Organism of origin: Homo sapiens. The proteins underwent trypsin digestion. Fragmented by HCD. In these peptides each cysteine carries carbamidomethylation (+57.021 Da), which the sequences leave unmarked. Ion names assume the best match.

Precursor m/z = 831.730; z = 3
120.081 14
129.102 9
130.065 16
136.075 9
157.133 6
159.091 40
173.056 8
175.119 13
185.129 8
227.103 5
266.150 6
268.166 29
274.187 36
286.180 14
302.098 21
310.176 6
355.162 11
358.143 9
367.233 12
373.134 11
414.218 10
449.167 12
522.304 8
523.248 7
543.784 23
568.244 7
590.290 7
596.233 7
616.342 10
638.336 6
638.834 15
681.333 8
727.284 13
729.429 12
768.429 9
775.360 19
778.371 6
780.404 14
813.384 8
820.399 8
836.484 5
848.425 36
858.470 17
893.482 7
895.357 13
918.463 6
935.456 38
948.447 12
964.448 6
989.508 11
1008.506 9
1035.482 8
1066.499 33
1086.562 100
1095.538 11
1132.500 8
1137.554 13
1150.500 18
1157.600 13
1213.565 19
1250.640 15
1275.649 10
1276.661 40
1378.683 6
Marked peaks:
mz,ion
159.091,imm. W
173.056,b2
175.119,y1
266.150,internal PAP
274.187,y2
302.098,b3
355.162,internal GEAP
358.143,internal PME
373.134,b4
523.248,internal PGAEPA
543.784,y9++
616.342,y5
727.284,b8
729.429,y6
858.470,y7
989.508,y8
1086.562,y9
1132.500,b13-H2O
1150.500,b13
1157.600,y10
Proposed peptides:
  N(+0.98)GEAPGAEPAPSAWAPMELQVDVR, probability 0.98
Chemical formula: C108H165N29O37S
Calculated mass: 2492.1642 Da
Share of listed intensity explained: 41%
Cleavages seen: 13 of 23
Organism: Homo sapiens
Stretches of unproven order: N1-G2, P5-E8, P9-A13, Q20-D22